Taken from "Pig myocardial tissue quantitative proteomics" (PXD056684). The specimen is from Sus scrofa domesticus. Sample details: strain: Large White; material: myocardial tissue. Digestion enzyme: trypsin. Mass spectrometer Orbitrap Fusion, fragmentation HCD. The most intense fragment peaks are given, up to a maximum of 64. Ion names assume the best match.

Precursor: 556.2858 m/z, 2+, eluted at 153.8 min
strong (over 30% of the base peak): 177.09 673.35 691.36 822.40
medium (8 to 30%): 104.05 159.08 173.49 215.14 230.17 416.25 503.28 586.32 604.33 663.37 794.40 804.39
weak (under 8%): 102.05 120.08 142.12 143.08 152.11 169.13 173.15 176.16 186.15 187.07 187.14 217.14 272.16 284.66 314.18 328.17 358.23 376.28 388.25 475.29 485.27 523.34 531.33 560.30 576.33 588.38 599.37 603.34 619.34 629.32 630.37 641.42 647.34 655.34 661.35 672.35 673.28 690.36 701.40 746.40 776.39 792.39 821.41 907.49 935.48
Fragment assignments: 177.09 [y2]; 416.25 [b1]; 503.28 [b2]; 604.33 [b3]; 691.36 [b4]; 822.40 [b5]; 935.48 [b6]; 159.08 [y2-H2O]; 272.16 [y3-H2O]; 485.27 [b2-H2O]; 586.32 [b3-H2O]; 673.35 [b4-H2O]; 804.39 [b5-H2O]; 388.25 [a1]; 475.29 [a2]; 576.33 [a3]; 663.37 [a4]; 794.40 [a5]; 907.49 [a6]; 187.14 [internal-LT-CO]; 215.14 [internal-LT]; 104.05 [imm(M)]; 230.17 [cleaved tag]
Call: (tmt)-WSTSMLTG
Match confidence: very high, 99%
Modified residues: a TMT 6/10/11-plex tag on the N-terminus | Elemental formula: C46[13C]4H79N10[15N]O15S | Calculated mass: 1110.5582 Da | Precursor mass error: -1.1 ppm | Bonds covered: 6 of 7 | Neutral mass: 1110.557 Da | Order not shown by the fragments: T7-G8